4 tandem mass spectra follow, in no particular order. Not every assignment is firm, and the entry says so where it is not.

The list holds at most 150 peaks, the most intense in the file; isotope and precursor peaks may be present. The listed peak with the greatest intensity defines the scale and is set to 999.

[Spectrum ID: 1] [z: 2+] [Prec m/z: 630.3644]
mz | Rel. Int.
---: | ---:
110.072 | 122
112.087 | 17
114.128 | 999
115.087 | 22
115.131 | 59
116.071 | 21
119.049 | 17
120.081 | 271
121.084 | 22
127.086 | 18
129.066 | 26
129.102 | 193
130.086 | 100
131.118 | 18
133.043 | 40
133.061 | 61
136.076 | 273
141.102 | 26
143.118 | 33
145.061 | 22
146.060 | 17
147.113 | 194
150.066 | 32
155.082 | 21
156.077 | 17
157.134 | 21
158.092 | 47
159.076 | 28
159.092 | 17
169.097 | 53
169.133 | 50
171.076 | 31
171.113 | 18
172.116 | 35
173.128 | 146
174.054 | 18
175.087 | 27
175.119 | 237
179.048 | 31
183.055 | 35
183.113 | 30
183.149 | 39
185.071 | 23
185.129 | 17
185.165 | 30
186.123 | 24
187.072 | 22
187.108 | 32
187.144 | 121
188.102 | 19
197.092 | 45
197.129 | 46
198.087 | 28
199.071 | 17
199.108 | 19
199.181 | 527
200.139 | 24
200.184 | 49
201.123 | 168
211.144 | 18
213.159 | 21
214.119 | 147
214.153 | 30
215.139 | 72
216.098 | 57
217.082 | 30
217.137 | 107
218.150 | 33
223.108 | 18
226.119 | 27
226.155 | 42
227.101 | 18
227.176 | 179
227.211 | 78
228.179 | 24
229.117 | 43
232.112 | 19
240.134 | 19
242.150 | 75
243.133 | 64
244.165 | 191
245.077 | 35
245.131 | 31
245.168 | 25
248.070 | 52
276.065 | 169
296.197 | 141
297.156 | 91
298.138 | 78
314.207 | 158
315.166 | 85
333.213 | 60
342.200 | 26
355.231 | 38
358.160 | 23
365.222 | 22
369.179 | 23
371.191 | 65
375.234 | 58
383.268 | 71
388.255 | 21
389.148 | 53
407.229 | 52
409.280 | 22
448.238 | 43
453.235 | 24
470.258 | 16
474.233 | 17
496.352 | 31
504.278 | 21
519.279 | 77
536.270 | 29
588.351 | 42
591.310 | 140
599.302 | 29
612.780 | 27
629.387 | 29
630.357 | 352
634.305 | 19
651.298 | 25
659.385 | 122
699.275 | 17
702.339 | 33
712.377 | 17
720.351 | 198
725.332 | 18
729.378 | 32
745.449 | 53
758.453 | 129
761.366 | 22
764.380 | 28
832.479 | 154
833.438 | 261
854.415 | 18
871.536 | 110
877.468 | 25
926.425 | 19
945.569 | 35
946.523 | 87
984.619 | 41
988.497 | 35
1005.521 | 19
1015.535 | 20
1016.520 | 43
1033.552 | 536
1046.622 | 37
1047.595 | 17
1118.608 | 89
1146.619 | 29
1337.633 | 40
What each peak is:
m/z 112.087: imm(R-NH3)
m/z 158.092: y1-NH3
m/z 175.119: y1
m/z 199.181: a2
m/z 200.184: a2 M+1
m/z 227.176: b2
m/z 228.179: b2 M+1
m/z 296.197: b3-H2O
m/z 314.207: b3
m/z 375.234: y3
m/z 409.280: b4-H2O
m/z 504.278: y4
m/z 591.310: y5
m/z 702.339: y6-H2O
m/z 720.351: y6
m/z 833.438: y7
m/z 946.523: y8
m/z 1015.535: y9-H2O
m/z 1016.520: y9-NH3
m/z 1033.552: y9
ID: LISLLESESLR (95%) or VNTISLLADSVK (5%)
More than one sequence is compatible with the scan.
Mods: none
Calculated mass: 1258.7133 Da
Matched intensity: 26%
Order not shown by the fragments: S9-L10

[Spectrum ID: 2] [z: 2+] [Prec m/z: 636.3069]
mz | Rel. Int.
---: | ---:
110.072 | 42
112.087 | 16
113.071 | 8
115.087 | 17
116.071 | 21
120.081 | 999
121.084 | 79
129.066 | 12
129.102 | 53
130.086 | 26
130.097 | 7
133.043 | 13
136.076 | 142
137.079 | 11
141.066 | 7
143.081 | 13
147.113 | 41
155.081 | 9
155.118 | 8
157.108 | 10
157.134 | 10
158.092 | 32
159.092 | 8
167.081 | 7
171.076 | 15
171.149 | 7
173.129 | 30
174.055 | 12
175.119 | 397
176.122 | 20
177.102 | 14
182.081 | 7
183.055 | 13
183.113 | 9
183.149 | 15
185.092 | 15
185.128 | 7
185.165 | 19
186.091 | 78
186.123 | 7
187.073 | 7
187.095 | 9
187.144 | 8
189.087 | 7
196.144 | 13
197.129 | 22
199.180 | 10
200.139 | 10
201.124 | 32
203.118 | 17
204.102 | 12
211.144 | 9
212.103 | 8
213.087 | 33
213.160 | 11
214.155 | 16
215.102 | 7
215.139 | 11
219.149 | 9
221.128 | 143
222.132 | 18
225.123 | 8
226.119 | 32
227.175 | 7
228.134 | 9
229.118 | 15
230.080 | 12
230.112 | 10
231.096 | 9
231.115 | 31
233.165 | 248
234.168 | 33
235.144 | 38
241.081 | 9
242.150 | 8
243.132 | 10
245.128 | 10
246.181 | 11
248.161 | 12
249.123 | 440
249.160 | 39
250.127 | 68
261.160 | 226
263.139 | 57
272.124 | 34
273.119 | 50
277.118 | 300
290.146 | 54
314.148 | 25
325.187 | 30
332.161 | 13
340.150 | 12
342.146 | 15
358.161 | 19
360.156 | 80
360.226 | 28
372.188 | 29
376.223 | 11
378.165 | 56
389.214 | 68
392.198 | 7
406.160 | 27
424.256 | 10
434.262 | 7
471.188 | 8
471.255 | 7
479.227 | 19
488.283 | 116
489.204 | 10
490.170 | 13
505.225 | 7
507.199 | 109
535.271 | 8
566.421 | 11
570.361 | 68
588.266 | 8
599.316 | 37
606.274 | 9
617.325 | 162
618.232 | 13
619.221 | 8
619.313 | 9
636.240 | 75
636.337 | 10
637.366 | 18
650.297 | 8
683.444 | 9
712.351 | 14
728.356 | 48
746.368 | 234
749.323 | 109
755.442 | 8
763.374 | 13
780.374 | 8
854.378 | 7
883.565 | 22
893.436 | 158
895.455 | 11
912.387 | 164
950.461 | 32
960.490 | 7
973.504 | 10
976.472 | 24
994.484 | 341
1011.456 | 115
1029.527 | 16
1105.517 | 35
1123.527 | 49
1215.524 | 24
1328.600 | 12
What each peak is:
m/z 112.087: imm(R-NH3)
m/z 120.081: imm(F)
m/z 121.084: imm(F) M+1
m/z 157.108: y1-H2O
m/z 158.092: y1-NH3
m/z 175.119: y1
m/z 176.122: y1 M+1
m/z 201.124: int(EV-CO)
m/z 213.087: int(ET-H2O)
m/z 215.102: int(VD)
m/z 229.118: int(EV)
m/z 231.096: int(ET)
m/z 249.123: a2
m/z 250.127: a2 M+1
m/z 273.119: y2-NH3
m/z 277.118: b2
m/z 290.146: y2
m/z 340.150: int(EEV-H2O)
m/z 358.161: int(EEV)
m/z 360.156: b3-H2O
m/z 372.188: y3-NH3
m/z 378.165: b3
m/z 389.214: y3
m/z 406.160: int(FEE)
m/z 471.255: y4-NH3
m/z 488.283: y4
m/z 599.316: y5-H2O
m/z 617.325: y5
m/z 728.356: y6-H2O
m/z 746.368: y6
m/z 893.436: y7
m/z 976.472: y8-H2O
m/z 994.484: y8
m/z 1105.517: y9-H2O
m/z 1123.527: y9
ID: FETFEEVVDR as its M+1 isotope (90%)
Mods: none
Calculated mass: 1269.5877 Da
Matched intensity: 57%
Order not shown by the fragments: none

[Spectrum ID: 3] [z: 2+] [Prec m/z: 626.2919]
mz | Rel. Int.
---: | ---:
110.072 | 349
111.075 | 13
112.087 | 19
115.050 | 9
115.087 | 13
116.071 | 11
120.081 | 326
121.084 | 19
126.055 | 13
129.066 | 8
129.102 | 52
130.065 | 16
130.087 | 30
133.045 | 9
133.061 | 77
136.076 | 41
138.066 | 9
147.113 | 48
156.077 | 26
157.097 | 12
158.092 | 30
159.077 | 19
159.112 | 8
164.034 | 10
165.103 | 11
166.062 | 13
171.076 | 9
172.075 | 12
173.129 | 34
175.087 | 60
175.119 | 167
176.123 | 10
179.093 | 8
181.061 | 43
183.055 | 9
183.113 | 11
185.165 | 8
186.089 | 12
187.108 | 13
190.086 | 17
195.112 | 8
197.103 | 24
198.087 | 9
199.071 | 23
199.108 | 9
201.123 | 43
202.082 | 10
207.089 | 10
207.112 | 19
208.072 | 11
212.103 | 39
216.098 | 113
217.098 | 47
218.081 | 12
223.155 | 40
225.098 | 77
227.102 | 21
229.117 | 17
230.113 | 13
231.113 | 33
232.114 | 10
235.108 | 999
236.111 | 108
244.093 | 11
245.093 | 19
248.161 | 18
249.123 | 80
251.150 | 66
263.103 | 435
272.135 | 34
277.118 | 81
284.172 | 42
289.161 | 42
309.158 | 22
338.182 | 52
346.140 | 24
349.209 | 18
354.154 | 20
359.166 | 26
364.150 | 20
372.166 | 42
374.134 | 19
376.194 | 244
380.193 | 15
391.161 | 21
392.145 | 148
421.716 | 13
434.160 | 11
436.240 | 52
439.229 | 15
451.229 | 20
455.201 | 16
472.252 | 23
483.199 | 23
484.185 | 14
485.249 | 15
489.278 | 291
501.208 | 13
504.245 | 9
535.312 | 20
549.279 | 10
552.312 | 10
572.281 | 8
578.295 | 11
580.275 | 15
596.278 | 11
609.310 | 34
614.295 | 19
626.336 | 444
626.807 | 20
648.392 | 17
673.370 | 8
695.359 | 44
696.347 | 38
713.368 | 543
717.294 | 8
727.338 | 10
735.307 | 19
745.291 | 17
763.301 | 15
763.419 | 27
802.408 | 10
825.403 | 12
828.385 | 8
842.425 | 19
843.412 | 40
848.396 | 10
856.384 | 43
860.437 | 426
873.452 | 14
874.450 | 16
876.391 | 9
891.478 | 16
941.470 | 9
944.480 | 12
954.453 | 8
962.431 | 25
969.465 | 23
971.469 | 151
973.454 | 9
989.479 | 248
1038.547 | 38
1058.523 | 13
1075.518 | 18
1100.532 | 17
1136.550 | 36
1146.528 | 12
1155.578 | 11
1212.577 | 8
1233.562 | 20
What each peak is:
m/z 110.072: imm(H)
m/z 111.075: imm(H) M+1
m/z 112.087: imm(R-NH3)
m/z 120.081: imm(F)
m/z 121.084: imm(F) M+1
m/z 158.092: y1-NH3
m/z 173.129: int(LS-CO)
m/z 175.119: y1
m/z 176.123: y1 M+1
m/z 183.113: int(LS-H2O)
m/z 197.103: int(SH-CO)
m/z 201.123: int(LS)
m/z 202.082: int(SN)
m/z 207.089: int(SH-H2O)
m/z 223.155: int(HL-CO)
m/z 225.098: int(SH)
m/z 235.108: a2
m/z 236.111: a2 M+1
m/z 245.093: b2-H2O
m/z 249.123: int(FE-CO)
m/z 251.150: int(HL)
m/z 263.103: b2
m/z 272.135: y2-NH3
m/z 277.118: int(FE)
m/z 289.161: y2
m/z 338.182: int(SHL)
m/z 354.154: int(FSH-H2O)
m/z 359.166: y3-NH3
m/z 364.150: a3
m/z 372.166: int(FSH)
m/z 374.134: b3-H2O
m/z 376.194: y3
m/z 392.145: b3
m/z 421.716: y7-H2O(2+)
m/z 472.252: y4-NH3
m/z 485.249: int(FSHL)
m/z 489.278: y4
m/z 501.208: int(EFSH)
m/z 609.310: y5-NH3
m/z 695.359: y6-H2O
m/z 696.347: y6-NH3
m/z 713.368: y6
m/z 735.307: a6
m/z 745.291: b6-H2O
m/z 763.301: b6
m/z 842.425: y7-H2O
m/z 843.412: y7-NH3
m/z 848.396: a7
m/z 860.437: y7
m/z 876.391: b7
m/z 971.469: y8-H2O
m/z 989.479: y8
m/z 1136.550: y9
ID: DFEFSHLSNR (98%)
Mods: none
Calculated mass: 1250.5680 Da
Matched intensity: 71%
Order not shown by the fragments: S5-H6

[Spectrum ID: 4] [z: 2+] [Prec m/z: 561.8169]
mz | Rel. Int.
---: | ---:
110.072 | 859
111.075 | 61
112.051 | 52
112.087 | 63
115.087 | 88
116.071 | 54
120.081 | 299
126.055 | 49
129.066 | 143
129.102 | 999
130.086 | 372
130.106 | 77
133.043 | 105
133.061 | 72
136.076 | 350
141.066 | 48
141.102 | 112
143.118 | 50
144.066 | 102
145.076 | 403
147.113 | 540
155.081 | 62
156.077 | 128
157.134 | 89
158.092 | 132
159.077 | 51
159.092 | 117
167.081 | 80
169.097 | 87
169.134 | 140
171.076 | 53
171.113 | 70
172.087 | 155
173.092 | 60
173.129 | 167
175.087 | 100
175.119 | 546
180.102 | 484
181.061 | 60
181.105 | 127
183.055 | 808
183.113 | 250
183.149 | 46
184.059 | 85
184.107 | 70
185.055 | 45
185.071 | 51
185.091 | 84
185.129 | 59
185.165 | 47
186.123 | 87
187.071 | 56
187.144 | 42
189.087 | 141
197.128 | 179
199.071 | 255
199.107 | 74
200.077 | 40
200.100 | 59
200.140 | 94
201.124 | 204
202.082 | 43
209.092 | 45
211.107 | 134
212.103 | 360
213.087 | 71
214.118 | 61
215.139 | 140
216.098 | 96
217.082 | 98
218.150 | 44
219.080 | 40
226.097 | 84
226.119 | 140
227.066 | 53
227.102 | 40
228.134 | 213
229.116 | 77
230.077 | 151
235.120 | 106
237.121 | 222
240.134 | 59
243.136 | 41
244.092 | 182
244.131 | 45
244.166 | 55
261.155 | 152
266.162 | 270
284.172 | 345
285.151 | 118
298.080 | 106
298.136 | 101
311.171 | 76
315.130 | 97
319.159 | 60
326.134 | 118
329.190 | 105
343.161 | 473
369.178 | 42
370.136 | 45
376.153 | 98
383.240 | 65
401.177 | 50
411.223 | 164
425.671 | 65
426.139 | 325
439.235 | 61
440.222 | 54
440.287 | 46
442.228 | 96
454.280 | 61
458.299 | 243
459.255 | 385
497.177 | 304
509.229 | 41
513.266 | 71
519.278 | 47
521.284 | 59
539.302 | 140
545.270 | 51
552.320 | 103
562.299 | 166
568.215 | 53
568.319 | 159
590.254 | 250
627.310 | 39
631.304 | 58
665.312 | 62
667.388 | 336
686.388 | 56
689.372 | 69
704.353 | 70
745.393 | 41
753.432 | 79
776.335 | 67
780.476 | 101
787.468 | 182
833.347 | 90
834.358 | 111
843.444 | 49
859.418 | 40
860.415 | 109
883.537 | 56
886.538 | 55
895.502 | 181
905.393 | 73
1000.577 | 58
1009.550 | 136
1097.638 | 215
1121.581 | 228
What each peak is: none made
ID: unidentified

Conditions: Organisms in this study: Spodoptera frugiperda and Trichoplusia ni. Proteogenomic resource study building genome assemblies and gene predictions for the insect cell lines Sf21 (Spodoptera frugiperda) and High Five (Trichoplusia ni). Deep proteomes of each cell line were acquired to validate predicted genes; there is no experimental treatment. The proteins were cleaved with trypsin. Charge deconvolution was applied to those fragments whose charge was readable.